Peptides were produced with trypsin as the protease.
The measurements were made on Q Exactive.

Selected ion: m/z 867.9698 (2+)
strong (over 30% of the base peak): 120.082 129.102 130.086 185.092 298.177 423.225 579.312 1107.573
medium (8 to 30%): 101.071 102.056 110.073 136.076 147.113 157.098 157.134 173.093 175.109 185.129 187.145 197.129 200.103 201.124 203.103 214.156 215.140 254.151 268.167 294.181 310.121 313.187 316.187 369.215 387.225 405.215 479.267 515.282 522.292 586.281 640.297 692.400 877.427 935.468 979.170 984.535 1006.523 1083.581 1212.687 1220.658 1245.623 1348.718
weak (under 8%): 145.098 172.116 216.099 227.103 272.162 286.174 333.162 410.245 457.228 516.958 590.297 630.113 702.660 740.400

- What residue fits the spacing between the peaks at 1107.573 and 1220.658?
  The two peaks differ by 113.085; this matches leucine or isoleucine (L/I), residue mass 113.084.

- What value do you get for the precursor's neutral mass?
  Neutral mass: 1733.925 Da; formula: (m/z − 1.00728) × 2.

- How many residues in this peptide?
  It has 16 residues.

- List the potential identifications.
  TTLAQITANELGVEFK
Match probability: 99%

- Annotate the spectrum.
  b3-H2O	298.177
y10	1107.573
b2-H2O	185.092
y5	579.312
y1-H2O	129.102
y1-NH3	130.086
immonium F	120.082
y3	423.225
b2	203.103
y2	294.181
immonium Q	101.071
internal AQ	200.103
b4-H2O	369.215
internal TL	215.140
internal LAQ	313.187
a2	175.109
internal LA	185.129
y3-H2O	405.215
y1	147.113
internal TL-H2O	197.129
internal TA	173.093
y11	1220.658
y6	692.400
b4	387.225
y9	1006.523
b3	316.187
internal TL-CO	187.145
y12	1348.718
y4	522.292
internal LA-CO	157.134
internal GV	157.098
internal TLA-H2O	268.167
immonium E	102.056
b5	515.282
internal TA-CO	145.098
internal TLA	286.174

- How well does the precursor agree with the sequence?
  m/z (calc) = 867.9673; error = +2.9 ppm.

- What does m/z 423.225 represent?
  The ion y3 accounts for m/z 423.225: the last 3 residues (EFK), charge 1+.

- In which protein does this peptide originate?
  Holliday junction branch migration complex subunit RuvB (ruvB, A0A0B7GUQ9, Treponema phagedenis), residues 69 to 84.

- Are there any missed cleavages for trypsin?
  It has none.